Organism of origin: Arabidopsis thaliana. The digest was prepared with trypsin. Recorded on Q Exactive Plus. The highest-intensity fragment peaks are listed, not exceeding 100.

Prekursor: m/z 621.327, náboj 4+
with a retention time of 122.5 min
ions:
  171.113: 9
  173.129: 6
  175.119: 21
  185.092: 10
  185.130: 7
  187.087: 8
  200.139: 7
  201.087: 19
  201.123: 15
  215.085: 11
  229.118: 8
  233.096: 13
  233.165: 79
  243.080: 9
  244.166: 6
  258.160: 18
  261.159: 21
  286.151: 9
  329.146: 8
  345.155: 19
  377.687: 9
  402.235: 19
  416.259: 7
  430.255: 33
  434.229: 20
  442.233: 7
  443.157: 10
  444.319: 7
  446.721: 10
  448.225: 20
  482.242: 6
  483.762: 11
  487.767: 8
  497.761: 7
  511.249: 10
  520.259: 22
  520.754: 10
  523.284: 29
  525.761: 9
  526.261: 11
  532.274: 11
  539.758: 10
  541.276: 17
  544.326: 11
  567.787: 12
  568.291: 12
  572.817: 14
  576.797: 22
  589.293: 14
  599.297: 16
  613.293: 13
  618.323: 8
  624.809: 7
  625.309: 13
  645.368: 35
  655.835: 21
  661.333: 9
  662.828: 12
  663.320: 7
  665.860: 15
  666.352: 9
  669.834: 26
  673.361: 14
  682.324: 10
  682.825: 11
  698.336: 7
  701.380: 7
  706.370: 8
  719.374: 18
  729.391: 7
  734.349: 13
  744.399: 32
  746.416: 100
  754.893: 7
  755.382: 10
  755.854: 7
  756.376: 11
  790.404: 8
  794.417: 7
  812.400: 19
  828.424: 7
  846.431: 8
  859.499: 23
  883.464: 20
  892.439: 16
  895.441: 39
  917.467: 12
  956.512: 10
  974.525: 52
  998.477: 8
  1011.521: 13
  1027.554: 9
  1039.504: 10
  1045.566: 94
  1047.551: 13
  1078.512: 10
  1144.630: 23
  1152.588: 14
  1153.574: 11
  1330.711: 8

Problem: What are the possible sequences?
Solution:
#1 LFDERPHVSAWVADITSRPSAK (prob. 99%)

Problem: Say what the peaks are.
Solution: y7 at 746.416; y10 at 1045.566; a2 at 233.165; y9 at 974.525; b7 at 895.441; y6 at 645.368; y8 2+ at 430.255; y10 2+ at 523.284; b11 2+ at 669.834; y8 at 859.499; y11 at 1144.630; b10 2+ at 576.797; int. ERPH at 520.259; b2 at 261.159; b7 2+ at 448.225; b14 2+ at 812.400; int. SAW at 345.155; y4 at 402.235; b12 2+ at 719.374; b9 2+ at 541.276; y12 2+ at 665.860; y2-NH3 at 201.123; b10 at 1152.588; y11 2+ at 572.817; b10-H2O 2+ iso1 at 568.291; b10-H2O 2+ at 567.787; b9-H2O 2+ at 532.274; int. PS at 185.092; y9-H2O at 956.512; b5 at 661.333; int. ER at 286.151; y10-H2O at 1027.554; int. VA at 171.113; int. DI at 229.118; y12 at 1330.711; y21 3+ at 790.404; y9 2+ at 487.767; y2-H2O at 200.139; y7-NH3 at 729.391; y13 2+ at 701.380; b13 2+ at 754.893; b8 2+ at 497.761

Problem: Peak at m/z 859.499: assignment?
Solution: m/z 859.499, ion y8, the last 8 residues (ITSRPSAK), charge 1+.

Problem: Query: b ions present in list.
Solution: b2, b5, b7, b8, b9, b10, b11, b12, b13 and b14.

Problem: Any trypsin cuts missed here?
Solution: Zero.

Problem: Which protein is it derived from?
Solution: Glutathione S-transferase F7 (GSTF7, Q9SRY5), residues 185 to 206.